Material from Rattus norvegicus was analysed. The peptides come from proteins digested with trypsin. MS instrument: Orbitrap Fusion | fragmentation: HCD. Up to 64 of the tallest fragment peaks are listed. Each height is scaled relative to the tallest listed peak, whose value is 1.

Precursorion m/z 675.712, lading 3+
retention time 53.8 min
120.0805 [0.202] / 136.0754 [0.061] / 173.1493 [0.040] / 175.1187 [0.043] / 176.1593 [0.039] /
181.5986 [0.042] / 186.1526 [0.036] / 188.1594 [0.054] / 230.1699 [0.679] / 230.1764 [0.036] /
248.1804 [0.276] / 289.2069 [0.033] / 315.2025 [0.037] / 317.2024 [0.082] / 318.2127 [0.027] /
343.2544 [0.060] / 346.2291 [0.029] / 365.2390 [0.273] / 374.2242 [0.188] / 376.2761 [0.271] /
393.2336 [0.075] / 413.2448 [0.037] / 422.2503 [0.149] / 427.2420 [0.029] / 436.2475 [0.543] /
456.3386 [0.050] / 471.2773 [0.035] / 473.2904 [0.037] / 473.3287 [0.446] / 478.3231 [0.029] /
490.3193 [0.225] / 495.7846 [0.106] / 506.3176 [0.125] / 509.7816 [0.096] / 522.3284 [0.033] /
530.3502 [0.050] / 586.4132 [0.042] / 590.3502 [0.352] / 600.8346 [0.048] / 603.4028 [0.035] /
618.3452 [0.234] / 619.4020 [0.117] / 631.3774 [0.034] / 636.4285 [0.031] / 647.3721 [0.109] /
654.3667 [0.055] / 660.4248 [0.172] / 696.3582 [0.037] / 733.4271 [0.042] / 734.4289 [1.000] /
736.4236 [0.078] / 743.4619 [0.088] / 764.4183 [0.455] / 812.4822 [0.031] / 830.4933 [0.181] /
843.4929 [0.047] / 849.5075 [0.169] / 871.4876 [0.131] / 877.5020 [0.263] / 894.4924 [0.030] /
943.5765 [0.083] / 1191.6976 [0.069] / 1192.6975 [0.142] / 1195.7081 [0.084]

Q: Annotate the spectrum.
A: [(376.28, "y1"), (490.32, "y2"), (603.40, "y3"), (660.42, "y4"), (894.49, "y6"), (393.23, "b1"), (506.32, "b2"), (619.40, "b3"), (734.43, "b4"), (871.49, "b5"), (436.25, "b5(2+)"), (509.78, "b6(2+)"), (473.29, "y2-NH3"), (743.46, "y5-CH4SO"), (830.49, "y6-CH4SO"), (943.58, "y7-CH4SO"), (427.24, "b5-H2O(2+)"), (600.83, "b8-H2O(2+)"), (365.24, "a1"), (478.32, "a2"), (843.49, "a5"), (120.08, "imm. F"), (136.08, "imm. Y"), (230.17, "whole tag")]

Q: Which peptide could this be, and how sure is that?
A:
1) [+229.1629]-YLLDHFLSM[+15.9949]GINK[+229.1629] (very strong, 99%)